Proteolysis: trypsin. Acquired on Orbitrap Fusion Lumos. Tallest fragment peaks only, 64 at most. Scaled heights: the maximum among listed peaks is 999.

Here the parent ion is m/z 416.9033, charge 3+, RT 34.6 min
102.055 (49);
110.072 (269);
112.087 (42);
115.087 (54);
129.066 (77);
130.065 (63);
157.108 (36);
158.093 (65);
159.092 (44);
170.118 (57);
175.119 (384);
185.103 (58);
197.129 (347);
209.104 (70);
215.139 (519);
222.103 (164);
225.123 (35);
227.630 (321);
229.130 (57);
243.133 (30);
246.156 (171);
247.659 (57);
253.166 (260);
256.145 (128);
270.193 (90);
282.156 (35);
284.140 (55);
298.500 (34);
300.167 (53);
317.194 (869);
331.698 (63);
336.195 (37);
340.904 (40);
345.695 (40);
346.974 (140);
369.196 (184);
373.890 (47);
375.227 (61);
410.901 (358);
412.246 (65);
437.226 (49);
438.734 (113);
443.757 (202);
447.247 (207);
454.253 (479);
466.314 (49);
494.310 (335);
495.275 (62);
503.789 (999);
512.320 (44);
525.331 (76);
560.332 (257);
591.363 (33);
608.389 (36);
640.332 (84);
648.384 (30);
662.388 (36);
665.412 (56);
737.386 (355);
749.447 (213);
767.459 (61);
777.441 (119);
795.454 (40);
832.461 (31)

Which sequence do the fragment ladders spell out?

Since the precursor at m/z 416.9033 has charge 3+, its neutral mass is 1247.688 Da.

y series read C-terminus first; origin at water plus a proton (19.018):
y1 175.119: +156.101 = R
y2 246.156: +71.037 = A
y3 317.194: +71.038 = A
y4 454.253: +137.059 = H
y5 640.332: +186.079 = W
y6 737.386: +97.054 = P
Intact peptide (MH+) less the final y ion: 511.31 = an open gap

b fragments, read from the N-terminus, starting with one proton (1.007):
b2 243.133: +242.126 = a gap that may be E + L/I, or K + N (this step gives no order)
b4 512.320: +269.187 = a gap that may be L/I + R (this step gives no order)
b6 795.454: +283.134 = a gap that may be P + W (this step gives no order)

From these steps alone: [242.126 Da][269.187 Da]PWHAAR.

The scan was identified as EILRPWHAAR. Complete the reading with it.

242.126 = EI (calculated 242.127)
269.187 = LR (calculated 269.185)
Its calculated mass is 1247.689 Da, and the precursor gives 1247.688.

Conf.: near certain, 99%
Peak annotations:
mz,ion
503.789,y8^2
317.194,y3
215.139,a2
454.253,y4
175.119,y1
410.901,precursor-18^3
737.386,y6
494.310,b4-18
227.630,y4^2
110.072,H immonium
560.332,y9^2
447.247,y7^2
369.196,y6^2
246.156,y2
256.145,int. PW-28
777.441,b6-18
438.734,y7-17^2
270.193,int. LR
640.332,y5
209.104,int. HA
158.093,y1-17
495.275,y8-17^2
767.459,a6
229.130,y2-17
247.659,b4-18^2
284.140,int. PW
300.167,y3-17
102.055,a1
437.226,y4-17
373.890,y9^3
159.092,W immonium
512.320,b4
112.087,R-17 immonium
795.454,b6
336.195,y8^3
157.108,y1-18
225.123,b2-18
298.500,y7^3
591.363,b5-18
243.133,b2